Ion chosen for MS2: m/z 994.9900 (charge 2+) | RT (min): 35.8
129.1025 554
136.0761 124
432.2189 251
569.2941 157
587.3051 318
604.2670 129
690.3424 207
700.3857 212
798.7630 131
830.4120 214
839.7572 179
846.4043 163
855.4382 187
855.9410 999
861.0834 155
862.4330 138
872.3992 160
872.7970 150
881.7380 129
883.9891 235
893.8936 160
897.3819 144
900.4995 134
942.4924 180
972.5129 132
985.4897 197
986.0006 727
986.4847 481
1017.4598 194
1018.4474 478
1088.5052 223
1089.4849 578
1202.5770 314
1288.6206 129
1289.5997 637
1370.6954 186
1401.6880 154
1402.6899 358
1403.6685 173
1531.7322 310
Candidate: ESLKELSLAGN[Deamidated]ELGDEGAR [high]
Modified residues: deamidation on N11
Molecular formula: C82H137N23O34
Explained intensity: 51%
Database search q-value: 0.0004
Precursor neutral mass: 1987.965 Da
Order not fixed by the main ion series: E1-L3, G10-N11, E12-L13, G14-D15, E16-R19
Annotation:
432.22	y4
604.27	y6
846.40	y8
1018.45	y10
1089.48	y11
1202.58	y12
1289.60	y13
1402.69	y14
1531.73	y15
830.41	y16^2+
587.31	b5
700.39	b6
900.50	b8
569.29	b5-18
986.00	prec-18^2+
986.48	prec-17^2+

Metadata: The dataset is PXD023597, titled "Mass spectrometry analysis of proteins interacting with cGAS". Sample origin: Homo sapiens. Experimental condition: strain: HEK293A; material: cell lysate immunoprecipitate; extract: S-protein agarose pull-down, SDS-PAGE gel slices, trypsin digest. Digestion was done with trypsin. Instrument = LTQ Orbitrap Elite; fragmentation = HCD.